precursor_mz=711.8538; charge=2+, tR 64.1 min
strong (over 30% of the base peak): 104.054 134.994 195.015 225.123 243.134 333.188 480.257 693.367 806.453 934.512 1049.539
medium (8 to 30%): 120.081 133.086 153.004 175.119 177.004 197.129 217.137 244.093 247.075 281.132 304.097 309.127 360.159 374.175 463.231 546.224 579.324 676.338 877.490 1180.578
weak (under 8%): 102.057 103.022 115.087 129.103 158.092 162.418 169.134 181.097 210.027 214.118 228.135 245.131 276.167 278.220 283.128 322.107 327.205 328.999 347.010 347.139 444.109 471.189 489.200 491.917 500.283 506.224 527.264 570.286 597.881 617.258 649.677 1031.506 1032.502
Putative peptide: [Acetyl]-SLMDGALNVFGTR
Match confidence: 99%
Error: -3.0 ppm | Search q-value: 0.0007 | From protein: T-complex protein 1 subunit alpha (TCPA, C0HA30) | Residues: 2-14 | Precursor neutral mass: 1421.693 Da | Residues whose order the peaks leave open: S1-L2
Peak identities: b2-H2O (225.123), y9 (934.512), y10 (1049.539), imm(M) (104.054), y6 (693.367), y7 (806.453), b2 (243.134), y4 (480.257), y3 (333.188), b5 (546.224), y1 (175.119), int. LMD (360.159), y11 (1180.578), int. MDG (304.097), y8 (877.490), int. LM-CO (217.137), y5 (579.324), int. DGA (244.093), b3 (374.175), y4-NH3 (463.231), int. MD (247.075), y6-NH3 (676.338), imm(F) (120.081), y1-NH3 (158.092), int. LNV (327.205), y2 (276.167), b4-H2O (471.189), b6 (617.258), b4 (489.200), int. LN (228.135), int. LM (245.131), int. NV (214.118), a1 (102.057)

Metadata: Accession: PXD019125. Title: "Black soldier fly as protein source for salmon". Sample species: Salmo salar. Recorded for this sample: material: skin mucus; time: 7 weeks of feeding. Protease: trypsin. Spectra were acquired by HCD fragmentation; the instrument was Q Exactive.